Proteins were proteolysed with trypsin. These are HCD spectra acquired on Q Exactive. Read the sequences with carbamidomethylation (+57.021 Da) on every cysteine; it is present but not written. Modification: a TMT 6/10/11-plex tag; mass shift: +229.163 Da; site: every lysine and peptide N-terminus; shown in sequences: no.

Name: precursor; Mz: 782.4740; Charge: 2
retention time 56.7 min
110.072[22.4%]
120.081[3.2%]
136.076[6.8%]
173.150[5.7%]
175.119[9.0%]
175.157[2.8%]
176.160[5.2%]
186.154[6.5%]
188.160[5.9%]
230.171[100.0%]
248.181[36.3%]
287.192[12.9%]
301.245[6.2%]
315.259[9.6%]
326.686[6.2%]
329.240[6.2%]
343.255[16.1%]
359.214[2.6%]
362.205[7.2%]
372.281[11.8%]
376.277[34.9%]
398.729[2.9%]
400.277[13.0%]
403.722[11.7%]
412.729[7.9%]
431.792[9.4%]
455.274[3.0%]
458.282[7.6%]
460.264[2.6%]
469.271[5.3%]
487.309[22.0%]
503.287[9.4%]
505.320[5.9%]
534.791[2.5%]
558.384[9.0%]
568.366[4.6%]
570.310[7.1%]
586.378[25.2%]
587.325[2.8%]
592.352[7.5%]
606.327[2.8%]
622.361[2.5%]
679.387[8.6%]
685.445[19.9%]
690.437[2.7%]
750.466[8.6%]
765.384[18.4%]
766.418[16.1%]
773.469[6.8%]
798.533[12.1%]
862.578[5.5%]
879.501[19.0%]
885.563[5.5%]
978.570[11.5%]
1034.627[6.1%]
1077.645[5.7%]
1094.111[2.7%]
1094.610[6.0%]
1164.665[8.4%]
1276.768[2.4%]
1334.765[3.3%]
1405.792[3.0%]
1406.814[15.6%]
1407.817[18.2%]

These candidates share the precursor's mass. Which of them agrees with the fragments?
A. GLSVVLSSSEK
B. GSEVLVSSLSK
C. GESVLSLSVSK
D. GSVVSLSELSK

GLSVVLSSSEK, option A. The b and y ions that match come to 16 for A, 3 for B, 2 for C and 2 for D.

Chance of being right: 99%
Fragment annotation: 230.171 = whole tag; 287.192 = b1; 372.281 = a2; 376.277 = y1; 400.277 = b2; 487.309 = b3; 505.320 = y2; 558.384 = a4; 568.366 = b4-H2O; 586.378 = b4; 592.352 = y3; 679.387 = y4; 685.445 = b5; 766.418 = y5; 773.469 = precursor-H2O²⁺; 798.533 = b6; 879.501 = y6; 885.563 = b7; 978.570 = y7; 1077.645 = y8; 1164.665 = y9